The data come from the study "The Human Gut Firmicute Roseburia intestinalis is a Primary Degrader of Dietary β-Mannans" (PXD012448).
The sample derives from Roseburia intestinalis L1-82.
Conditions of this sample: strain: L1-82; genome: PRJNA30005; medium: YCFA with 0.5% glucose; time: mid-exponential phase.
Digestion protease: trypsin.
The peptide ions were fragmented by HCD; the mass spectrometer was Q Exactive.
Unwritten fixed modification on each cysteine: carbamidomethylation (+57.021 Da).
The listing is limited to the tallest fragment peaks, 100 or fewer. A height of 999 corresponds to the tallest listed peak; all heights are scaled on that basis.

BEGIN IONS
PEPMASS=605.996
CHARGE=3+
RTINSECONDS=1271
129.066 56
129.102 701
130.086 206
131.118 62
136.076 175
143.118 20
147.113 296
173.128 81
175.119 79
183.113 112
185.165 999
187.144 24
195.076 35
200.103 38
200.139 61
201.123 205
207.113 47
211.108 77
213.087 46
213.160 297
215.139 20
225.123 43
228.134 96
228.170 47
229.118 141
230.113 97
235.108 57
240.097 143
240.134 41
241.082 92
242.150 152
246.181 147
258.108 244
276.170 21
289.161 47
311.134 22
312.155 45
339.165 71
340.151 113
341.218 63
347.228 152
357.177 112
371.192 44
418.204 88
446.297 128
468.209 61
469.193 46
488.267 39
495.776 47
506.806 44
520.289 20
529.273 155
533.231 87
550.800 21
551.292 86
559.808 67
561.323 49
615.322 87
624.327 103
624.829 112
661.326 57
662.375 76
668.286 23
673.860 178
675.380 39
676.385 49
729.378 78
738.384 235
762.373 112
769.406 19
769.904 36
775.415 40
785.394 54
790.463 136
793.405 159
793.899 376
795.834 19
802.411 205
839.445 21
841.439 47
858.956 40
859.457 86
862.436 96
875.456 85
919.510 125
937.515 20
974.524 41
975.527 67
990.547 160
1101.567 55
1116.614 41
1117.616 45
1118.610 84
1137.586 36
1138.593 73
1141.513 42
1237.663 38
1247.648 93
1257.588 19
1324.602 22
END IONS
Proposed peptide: VLQEVEQAEKTDVTVK [secure, 99%]
Theoretical neutral mass: 1814.9626 Da | Explained intensity: 71% | Precursor neutral mass: 1814.966 Da | Residues the ladder does not order: none
Labelled peaks:
147.113 y1
246.181 y2
347.228 y3
446.297 y4
561.323 y5
662.375 y6
790.463 y7
919.510 y8
990.547 y9
495.776 y9++
1118.610 y10
559.808 y10++
1247.648 y11
624.327 y11++
673.860 y12++
738.384 y13++
802.411 y14++
858.956 y15++
213.160 b2
341.218 b3
129.102 y1-H2O
130.086 y1-NH3
228.170 y2-H2O
215.139 y4-NH3++
550.800 y10-H2O++
551.292 y10-NH3++
615.322 y11-H2O++
729.378 y13-H2O++
793.405 y14-H2O++
793.899 y14-NH3++
1137.586 b10-NH3
185.165 a2
173.128 int VT-CO
183.113 int VT-H2O
200.103 int QA
201.123 int VT
211.108 int EV-H2O
229.118 int EV
230.113 int QE-CO
240.097 int QE-H2O
242.150 int LQ
258.108 int QE
339.165 int QEV-H2O
357.177 int QEV
371.192 int LQE
624.829 y11++ isotope
Probable second peptide in the scan: KFTAQVYVLTKDEGGR [z=3] - y1 175.119, b2 276.170, y3 289.161, y4 418.204, y5 533.231, y6 661.326, b6 675.380, y7 762.373, y8 875.456, b8 937.515, y9 974.524